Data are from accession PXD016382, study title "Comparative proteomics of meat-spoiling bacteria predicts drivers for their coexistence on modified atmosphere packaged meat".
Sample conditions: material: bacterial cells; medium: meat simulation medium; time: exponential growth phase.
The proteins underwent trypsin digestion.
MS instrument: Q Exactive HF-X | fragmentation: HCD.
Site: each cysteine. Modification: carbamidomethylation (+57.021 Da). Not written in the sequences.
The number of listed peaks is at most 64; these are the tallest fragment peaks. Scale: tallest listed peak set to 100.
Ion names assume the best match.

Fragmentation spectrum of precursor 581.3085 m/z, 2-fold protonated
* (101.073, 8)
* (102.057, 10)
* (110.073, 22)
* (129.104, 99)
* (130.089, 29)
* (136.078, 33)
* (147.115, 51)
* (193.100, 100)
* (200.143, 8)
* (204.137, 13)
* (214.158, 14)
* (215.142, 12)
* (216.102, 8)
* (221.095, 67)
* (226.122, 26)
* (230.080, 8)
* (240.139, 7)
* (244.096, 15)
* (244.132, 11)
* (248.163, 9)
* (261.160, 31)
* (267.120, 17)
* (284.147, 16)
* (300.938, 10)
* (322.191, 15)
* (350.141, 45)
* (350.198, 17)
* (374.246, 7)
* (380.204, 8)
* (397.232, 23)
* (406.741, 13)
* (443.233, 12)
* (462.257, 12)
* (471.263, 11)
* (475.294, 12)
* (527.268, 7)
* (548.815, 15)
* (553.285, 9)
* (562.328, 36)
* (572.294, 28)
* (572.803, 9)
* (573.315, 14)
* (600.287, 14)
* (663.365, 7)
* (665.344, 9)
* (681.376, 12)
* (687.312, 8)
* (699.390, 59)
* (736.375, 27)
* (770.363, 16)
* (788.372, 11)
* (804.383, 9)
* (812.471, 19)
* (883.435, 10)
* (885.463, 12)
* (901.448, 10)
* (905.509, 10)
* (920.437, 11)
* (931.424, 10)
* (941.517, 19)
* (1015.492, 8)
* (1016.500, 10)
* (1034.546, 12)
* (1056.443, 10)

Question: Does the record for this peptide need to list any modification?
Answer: No, nothing to report.

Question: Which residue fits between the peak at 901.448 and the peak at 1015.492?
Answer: The peaks are 114.044 apart, matching asparagine (N) with residue mass 114.043.

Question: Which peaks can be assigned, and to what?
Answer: 147.115 = y1, 261.160 = y2, 374.246 = y3, 475.294 = y4, 562.328 = y5, 699.390 = y6, 350.198 = y6 2+, 812.471 = y7, 406.741 = y7 2+, 941.517 = y8, 471.263 = y8 2+, 221.095 = b2, 350.141 = b3, 600.287 = b5, 788.372 = b7, 901.448 = b8, 1015.492 = b9, 129.104 = y1-H2O, 130.089 = y1-NH3, 244.132 = y2-NH3, 681.376 = y6-H2O, 462.257 = y8-H2O 2+, 770.363 = b7-H2O, 193.100 = a2, 572.294 = a5, 215.142 = TI internal, 102.057 = Imm-E, 110.073 = Imm-H, 136.078 = Imm-Y, 1016.500 = b9 13C

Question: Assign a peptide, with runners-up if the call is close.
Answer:
1. GYEIHSTINK: 0.99

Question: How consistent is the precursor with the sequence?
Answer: With a calculated m/z of 581.2986, the error comes to +17.1 ppm.

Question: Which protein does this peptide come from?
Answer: Penicillin-binding protein (MX635_13215, A0AAW8REA8, Carnobacterium divergens), residues 467 to 476; number of other genes with the same peptide: 1.

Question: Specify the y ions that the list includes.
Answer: y1, y2, y3, y4, y5, y6, y7 and y8.